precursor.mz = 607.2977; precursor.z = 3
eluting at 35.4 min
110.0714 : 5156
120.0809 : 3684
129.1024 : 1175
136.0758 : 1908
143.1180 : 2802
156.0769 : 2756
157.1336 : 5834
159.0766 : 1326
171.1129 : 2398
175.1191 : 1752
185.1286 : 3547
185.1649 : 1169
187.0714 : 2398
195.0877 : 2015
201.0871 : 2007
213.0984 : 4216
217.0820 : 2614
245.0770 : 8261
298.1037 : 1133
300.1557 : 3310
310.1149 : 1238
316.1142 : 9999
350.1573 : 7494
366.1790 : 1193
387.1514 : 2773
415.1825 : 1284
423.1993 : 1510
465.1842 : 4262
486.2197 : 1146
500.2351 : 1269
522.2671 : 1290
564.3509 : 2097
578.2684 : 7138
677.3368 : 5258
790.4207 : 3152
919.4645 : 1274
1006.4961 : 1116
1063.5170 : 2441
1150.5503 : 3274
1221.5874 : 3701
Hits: {"LADEAVASGSELVLDHGH": "99%"}
Elemental formula: C77H122N22O29
Bond coverage: 15 of 17
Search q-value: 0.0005
Neutral mass: 1818.871 Da
Specificity: one end was not made by the enzyme
Identified fragments:
110.0714 → imm H
143.1180 → internal AV-CO
156.0769 → y1
157.1336 → a2
159.0766 → internal AS
171.1129 → internal AV
185.1286 → b2
187.0714 → internal AD
195.0877 → y2-H2O
201.0871 → internal EA
213.0984 → y2
217.0820 → internal SE
245.0770 → internal DE
298.1037 → internal ADE-H2O
300.1557 → b3
310.1149 → internal DHG
316.1142 → internal ADE
350.1573 → y3
366.1790 → internal LDH
387.1514 → internal ADEA
415.1825 → internal DEAV
423.1993 → internal LDHG
465.1842 → y4
500.2351 → b5
578.2684 → y5
677.3368 → y6
790.4207 → y7
919.4645 → y8
1006.4961 → y9
1063.5170 → y10
1150.5503 → y11
1221.5874 → y12

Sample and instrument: The sample was prepared from Scylla paramamosain. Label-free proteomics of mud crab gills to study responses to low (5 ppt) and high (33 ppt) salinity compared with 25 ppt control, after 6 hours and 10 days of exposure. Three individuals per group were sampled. Protein digestion was performed with trypsin. The instrument was Orbitrap Fusion Lumos, and the fragmentation method was HCD.